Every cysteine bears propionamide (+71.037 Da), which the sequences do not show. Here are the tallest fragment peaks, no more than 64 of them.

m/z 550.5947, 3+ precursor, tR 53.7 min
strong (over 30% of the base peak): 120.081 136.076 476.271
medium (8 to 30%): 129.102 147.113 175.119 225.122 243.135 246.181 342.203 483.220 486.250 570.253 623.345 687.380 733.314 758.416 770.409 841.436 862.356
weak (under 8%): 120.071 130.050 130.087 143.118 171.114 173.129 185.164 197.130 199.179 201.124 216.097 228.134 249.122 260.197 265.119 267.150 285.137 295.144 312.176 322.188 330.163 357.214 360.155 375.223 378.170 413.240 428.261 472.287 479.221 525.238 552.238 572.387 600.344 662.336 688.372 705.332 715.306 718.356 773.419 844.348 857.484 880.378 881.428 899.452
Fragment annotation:
mz,ion
147.113,y1 +K
246.181,y2 +V
375.223,y3 +E
476.271,y4 +T
623.345,y5 +F
312.176,y5++
770.409,y6 +F
899.452,y7 +E
880.378,b8
129.102,y1-H2O
130.087,y1-NH3
357.214,y3-H2O
881.428,y7-H2O
483.220,b5-H2O
570.253,b6-H2O
733.314,b7-H2O
862.356,b8-H2O
249.122,FT internal
267.150,FF-CO internal
295.144,FF internal
525.238,EFFT internal
120.081,F immonium
136.076,Y immonium
Best match: EGAKDSYEFFTEVK
Est. probability: 0.99
PTMs: none
Molecular formula: C75H108N16O26
Calculated monoisotopic mass: 1648.7621 Da
Intensity explained: 60%
Source protein: 2-aminomuconic semialdehyde dehydrogenase (ALDH8A1, Q0P5F9)
Precursor neutral mass: 1648.762 Da
Order not shown by the fragments: E1-Y7

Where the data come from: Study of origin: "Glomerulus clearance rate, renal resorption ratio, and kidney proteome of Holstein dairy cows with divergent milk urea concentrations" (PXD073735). organism=Bos taurus. The sample: strain: German Holstein; material: kidney cortex and medulla; medium: total mixed ration, 15% crude protein. The proteins were cleaved with trypsin. Which instrument? Q Exactive HF.